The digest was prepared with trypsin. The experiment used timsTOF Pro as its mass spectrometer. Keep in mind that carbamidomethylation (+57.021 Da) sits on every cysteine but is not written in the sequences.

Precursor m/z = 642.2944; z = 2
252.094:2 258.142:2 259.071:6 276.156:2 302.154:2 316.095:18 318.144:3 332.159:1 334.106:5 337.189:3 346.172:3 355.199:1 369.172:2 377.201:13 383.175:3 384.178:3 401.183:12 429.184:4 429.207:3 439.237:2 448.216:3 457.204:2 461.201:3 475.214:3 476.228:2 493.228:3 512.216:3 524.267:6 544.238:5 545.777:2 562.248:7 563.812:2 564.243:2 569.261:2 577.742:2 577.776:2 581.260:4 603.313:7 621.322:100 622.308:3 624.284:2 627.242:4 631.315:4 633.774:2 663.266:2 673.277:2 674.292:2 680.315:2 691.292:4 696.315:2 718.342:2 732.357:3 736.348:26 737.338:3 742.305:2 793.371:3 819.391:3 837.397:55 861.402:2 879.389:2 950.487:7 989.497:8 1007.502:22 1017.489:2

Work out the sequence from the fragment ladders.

At charge 2+, a precursor m/z of 642.2944 gives a neutral mass of 1282.574 Da.

Series: y; read from: C-terminus; start: water plus a proton (19.018):
y2 276.156: +257.138 = a gap, perhaps E + K, or R + T
y3 377.201: +101.045 = T
y4 524.267: +147.066 = F
y5 621.322: +97.055 = P
y6 736.348: +115.026 = D
y7 837.397: +101.049 = T
y8 950.487: +113.090 = L/I
y9 1007.502: +57.015 = G
Interval from the last y ion to the full peptide (MH+): 276.08 = a gap, perhaps E + M(+15.99)

b series (read from the N-terminus; start 1.007, a proton):
b(n) 334.106: +333.099 = a gap, perhaps M(+15.99) + W
b(n) 663.266: +329.160 = a gap, not read here

So far the sequence reads (276.08 Da)GLTDPFT(257.138 Da), with masses in place of the unread parts. L = Leu or Ile.

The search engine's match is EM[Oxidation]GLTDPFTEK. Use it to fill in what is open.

276.08 = EM[Oxidation] (calculated 276.078)
257.138 = EK (calculated 257.138)
Peptide mass: 1282.575 Da (calculated).

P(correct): 99%
Labelled peaks:
y2-H2O 258.142
b2-H2O 259.071
y2 276.156
b3-H2O 316.095
b3 334.106
y3 377.201
b4-H2O 429.184
internal TDPF 461.201
internal PFTE 475.214
y4 524.267
y10-CH4SO²⁺ 545.777
y10-NH3²⁺ 569.261
y10²⁺ 577.776
y5-H2O 603.313
y5 621.322
precursor-NH3²⁺ 633.774
b6 663.266
b7-CH4SO 696.315
y6-H2O 718.342
y6 736.348
b7-H2O 742.305
y7-H2O 819.391
y7 837.397
y8 950.487
y9-H2O 989.497
y9 1007.502